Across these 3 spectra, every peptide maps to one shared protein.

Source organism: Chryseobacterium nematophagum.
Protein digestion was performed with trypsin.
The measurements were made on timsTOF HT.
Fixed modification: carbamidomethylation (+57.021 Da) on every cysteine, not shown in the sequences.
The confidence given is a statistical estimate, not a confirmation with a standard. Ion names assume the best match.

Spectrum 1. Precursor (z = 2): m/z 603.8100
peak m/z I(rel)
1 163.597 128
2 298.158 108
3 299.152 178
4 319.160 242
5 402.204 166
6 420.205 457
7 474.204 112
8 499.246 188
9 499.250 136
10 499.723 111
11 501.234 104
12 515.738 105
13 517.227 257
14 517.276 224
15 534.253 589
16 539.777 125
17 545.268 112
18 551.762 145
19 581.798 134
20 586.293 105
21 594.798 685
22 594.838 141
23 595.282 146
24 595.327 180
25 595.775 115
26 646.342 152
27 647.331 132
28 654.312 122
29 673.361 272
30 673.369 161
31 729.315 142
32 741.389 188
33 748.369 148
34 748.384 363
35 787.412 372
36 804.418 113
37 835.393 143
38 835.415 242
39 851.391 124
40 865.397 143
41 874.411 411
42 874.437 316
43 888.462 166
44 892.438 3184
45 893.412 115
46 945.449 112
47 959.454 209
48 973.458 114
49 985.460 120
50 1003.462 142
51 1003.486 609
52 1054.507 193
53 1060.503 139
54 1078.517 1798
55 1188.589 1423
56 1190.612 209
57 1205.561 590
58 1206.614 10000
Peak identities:
m/z 319.16: y3 +DGK
m/z 420.21: y4 +T
m/z 534.25: y5 +N
m/z 647.33: y6 +I
m/z 748.38: y7 +T
m/z 835.42: y8 +S
m/z 892.44: y9 +G
m/z 1078.52: y10 +W
m/z 673.37: b6
m/z 787.41: b7 +N
m/z 888.46: b8 +T
m/z 1003.49: b9 +D
m/z 1060.50: b10 +G
m/z 402.20: y4-18
m/z 517.23: y5-17
m/z 874.44: y9-18
m/z 298.16: b2-17
m/z 985.46: b9-18
m/z 594.80: parent-18(2+)
m/z 1206.61: parent
Candidates:
* KWGSTINTDGK [firm]

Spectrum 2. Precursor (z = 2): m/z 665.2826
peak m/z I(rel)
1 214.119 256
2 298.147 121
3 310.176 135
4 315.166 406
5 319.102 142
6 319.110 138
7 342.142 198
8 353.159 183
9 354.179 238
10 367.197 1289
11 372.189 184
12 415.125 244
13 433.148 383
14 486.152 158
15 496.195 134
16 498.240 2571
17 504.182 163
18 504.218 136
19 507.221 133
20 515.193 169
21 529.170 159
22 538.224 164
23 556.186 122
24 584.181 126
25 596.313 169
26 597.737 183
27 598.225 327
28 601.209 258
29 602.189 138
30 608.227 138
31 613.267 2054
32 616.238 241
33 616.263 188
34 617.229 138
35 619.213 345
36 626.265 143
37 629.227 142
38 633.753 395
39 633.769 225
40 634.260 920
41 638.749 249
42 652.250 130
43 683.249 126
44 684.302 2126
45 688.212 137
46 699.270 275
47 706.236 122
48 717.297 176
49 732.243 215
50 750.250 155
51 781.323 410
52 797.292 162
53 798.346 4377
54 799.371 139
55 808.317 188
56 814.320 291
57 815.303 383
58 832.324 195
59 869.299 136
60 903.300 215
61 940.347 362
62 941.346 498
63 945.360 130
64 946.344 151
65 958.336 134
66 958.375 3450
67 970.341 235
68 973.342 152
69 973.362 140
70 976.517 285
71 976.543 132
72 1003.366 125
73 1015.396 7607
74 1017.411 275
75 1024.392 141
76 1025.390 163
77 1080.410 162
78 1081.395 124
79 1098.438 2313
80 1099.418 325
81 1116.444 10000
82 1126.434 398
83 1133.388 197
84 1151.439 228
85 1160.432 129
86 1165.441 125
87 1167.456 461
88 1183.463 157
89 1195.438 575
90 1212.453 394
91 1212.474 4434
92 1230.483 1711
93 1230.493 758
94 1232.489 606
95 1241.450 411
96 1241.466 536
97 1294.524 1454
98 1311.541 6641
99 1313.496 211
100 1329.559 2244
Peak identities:
m/z 310.18: y2 +YK
m/z 367.20: y3 +G
m/z 498.24: y4 +M
m/z 613.27: y5 +D
m/z 684.30: y6 +A
m/z 798.35: y7 +N
m/z 958.38: y8 +C
m/z 1015.40: y9 +G
m/z 1116.44: y10 +T
m/z 1230.48: y11 +N
m/z 214.12: b2 +VN
m/z 315.17: b3 +T
m/z 372.19: b4 +G
m/z 717.30: b7 +CNA
m/z 832.32: b8 +D
m/z 781.32: y7-17
m/z 941.35: y8-17
m/z 1098.44: y10-18
m/z 1099.42: y10-17
m/z 1212.47: y11-18
m/z 354.18: b4-18
m/z 515.19: b5-17
m/z 814.32: b8-18
m/z 815.30: b8-17
m/z 945.36: b9-18
m/z 946.34: b9-17
m/z 1003.37: b10-17
m/z 1165.44: b11-18
m/z 1329.56: parent
m/z 319.11: internal TGC
m/z 433.15: internal NTGC
Candidates:
* VNTGCNADMGYK [firm]

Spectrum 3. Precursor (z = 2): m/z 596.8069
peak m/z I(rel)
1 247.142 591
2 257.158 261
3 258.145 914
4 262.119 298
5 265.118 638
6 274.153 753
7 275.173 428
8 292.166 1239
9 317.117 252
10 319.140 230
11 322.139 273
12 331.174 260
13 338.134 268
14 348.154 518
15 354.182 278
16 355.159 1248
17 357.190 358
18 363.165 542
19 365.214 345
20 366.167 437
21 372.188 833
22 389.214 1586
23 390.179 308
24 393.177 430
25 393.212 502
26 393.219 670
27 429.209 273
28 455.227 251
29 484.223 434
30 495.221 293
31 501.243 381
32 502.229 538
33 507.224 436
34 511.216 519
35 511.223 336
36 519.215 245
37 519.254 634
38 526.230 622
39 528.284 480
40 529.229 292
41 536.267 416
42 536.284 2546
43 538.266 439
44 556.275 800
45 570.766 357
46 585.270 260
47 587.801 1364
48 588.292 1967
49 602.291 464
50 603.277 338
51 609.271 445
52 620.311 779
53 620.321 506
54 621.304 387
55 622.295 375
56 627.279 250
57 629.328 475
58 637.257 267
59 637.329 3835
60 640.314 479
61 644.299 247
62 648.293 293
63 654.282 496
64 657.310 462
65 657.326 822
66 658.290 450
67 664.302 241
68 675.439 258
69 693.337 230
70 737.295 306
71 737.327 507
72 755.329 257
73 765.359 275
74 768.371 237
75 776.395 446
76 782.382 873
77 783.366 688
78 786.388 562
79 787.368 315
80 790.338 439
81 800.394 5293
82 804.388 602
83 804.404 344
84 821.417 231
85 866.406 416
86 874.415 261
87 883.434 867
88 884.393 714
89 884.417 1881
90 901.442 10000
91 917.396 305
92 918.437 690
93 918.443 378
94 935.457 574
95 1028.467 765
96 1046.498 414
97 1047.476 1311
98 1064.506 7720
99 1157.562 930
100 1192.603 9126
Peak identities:
m/z 275.17: y2 +QK
m/z 389.21: y3 +N
m/z 536.28: y4 +F
m/z 637.33: y5 +T
m/z 800.39: y6 +Y
m/z 901.44: y7 +T
m/z 1064.51: y8 +Y
m/z 292.17: b2 +KY
m/z 393.21: b3 +T
m/z 556.28: b4 +Y
m/z 657.33: b5 +T
m/z 804.39: b6 +F
m/z 918.44: b7 +N
m/z 1046.50: b8 +Q
m/z 258.15: y2-17
m/z 372.19: y3-17
m/z 519.25: y4-17
m/z 620.31: y5-17
m/z 782.38: y6-18
m/z 783.37: y6-17
m/z 883.43: y7-18
m/z 884.42: y7-17
m/z 1047.48: y8-17
m/z 274.15: b2-18
m/z 538.27: b4-18
m/z 786.39: b6-18
m/z 787.37: b6-17
m/z 365.21: a3
m/z 528.28: a4
m/z 629.33: a5
m/z 776.40: a6
m/z 587.80: parent-18(2+)
m/z 588.29: parent-17(2+)
m/z 1192.60: parent
m/z 262.12: internal FN
m/z 265.12: internal YT
m/z 348.15: internal TYT-18
m/z 363.17: internal TFN
m/z 366.17: internal TYT
m/z 390.18: internal FNQ
m/z 526.23: internal YTFN
m/z 529.23: internal YTYT
Candidates:
* KYTYTFNQK [firm]

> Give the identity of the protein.
Peptidase M12A domain-containing protein (D1632_10425, A0A3M7LB54).

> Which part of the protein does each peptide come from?
VNTGCNADMGYK (159-170), KYTYTFNQK (352-360), KWGSTINTDGK (456-466).

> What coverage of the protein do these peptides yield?
32 of 610 residues; coverage 5%.